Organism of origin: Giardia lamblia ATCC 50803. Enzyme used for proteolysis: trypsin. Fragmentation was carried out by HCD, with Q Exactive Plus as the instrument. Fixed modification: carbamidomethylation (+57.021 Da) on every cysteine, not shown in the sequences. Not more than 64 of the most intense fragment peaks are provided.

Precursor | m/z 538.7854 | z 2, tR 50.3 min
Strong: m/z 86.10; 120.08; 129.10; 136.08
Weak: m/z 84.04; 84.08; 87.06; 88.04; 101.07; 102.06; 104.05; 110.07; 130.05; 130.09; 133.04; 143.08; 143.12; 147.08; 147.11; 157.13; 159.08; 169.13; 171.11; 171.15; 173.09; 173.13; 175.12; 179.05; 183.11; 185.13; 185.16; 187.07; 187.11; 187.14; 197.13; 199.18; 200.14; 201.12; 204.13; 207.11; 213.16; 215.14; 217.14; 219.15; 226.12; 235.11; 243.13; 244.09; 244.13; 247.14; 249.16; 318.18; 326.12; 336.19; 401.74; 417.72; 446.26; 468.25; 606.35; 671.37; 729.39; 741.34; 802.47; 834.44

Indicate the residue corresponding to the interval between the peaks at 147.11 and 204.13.
Subtraction gives 57.02, which matches the residue mass of glycine (G) (57.02).

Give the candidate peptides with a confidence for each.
{"IEYPQLEGK": 0.99}

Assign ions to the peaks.
imm(E-H2O) 84.04
imm(K-NH3) 84.08
imm(L/I) 86.10
imm(Q) 101.07
imm(E) 102.06
y1-H2O 129.10
y1-NH3 130.09
imm(Y) 136.08
y1 147.11
int EG-CO 159.08
int EG 187.07
y2-NH3 187.11
y2 204.13
a2 215.14
int PQ 226.12
b2 243.13
y6^2+ 336.19
y7^2+ 417.72
y4 446.26
int PQLE 468.25
y6 671.37
y7 834.44